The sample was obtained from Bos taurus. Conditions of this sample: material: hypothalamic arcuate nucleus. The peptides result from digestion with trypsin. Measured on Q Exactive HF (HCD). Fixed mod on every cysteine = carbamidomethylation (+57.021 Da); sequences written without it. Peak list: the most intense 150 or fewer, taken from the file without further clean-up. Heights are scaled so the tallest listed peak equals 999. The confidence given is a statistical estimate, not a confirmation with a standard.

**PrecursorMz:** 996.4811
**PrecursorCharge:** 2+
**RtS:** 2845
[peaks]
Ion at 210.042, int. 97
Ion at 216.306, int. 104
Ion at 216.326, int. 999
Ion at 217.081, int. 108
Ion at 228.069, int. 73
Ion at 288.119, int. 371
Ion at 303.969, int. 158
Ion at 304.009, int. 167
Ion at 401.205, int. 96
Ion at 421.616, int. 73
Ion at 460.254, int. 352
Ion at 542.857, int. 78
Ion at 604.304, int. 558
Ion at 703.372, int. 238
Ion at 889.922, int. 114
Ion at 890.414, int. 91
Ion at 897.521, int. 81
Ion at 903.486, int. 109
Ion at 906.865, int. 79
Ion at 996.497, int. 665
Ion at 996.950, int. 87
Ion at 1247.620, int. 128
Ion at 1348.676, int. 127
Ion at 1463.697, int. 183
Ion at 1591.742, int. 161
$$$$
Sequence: SEAIQDTDTQSLVGSPSTR - 0.99
Calculated mass: 1990.9443 Da
Bond coverage: 10 of 18
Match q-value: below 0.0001
Order not fixed by the main ion series: S1-E2, D8-Q10, S11-L12, G14-S15, P16-R19
Fragment assignments: 217.08 b2, 288.12 b3, 401.21 b4, 460.25 y4, 604.30 y6, 703.37 y7, 903.49 y9, 1247.62 y12, 1348.68 y13, 1463.70 y14, 1591.74 y15